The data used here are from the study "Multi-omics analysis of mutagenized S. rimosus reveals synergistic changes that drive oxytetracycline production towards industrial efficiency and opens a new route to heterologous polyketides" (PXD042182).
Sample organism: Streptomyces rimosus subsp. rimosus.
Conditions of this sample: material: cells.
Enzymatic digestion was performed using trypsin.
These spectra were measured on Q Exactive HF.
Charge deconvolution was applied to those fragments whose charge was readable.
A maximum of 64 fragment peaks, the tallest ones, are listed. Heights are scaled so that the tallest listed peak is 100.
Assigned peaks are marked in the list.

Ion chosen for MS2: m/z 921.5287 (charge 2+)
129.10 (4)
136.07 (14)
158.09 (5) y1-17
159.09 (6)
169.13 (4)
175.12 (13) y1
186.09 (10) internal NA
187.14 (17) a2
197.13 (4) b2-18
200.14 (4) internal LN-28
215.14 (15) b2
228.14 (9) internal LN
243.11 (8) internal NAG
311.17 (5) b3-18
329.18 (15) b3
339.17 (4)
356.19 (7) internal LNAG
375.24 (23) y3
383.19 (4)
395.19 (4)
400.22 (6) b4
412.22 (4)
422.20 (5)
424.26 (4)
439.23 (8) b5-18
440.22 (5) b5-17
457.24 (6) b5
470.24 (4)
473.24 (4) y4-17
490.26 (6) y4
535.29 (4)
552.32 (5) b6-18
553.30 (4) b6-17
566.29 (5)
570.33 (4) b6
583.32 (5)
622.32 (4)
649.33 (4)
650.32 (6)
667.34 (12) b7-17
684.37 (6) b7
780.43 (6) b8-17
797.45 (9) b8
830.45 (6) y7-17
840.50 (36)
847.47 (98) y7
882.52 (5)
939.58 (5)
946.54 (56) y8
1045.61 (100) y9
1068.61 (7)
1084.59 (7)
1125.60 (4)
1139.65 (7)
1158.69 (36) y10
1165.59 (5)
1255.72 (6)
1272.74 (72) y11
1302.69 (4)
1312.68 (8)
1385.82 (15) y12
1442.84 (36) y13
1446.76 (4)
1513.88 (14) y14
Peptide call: TLNAGLNIVVPFIDSIR
Match probability: 0.99
Other contenders: n/a
PTMs: none; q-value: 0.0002; From protein: Modulator of FtsH protease HflK (hflK1, A0ABY3Z932); Location: 43-59; Organism: Streptomyces rimosus; Neutral mass: 1841.043 Da; Order not shown by the fragments: T1-L2, P11-I13, S15-I16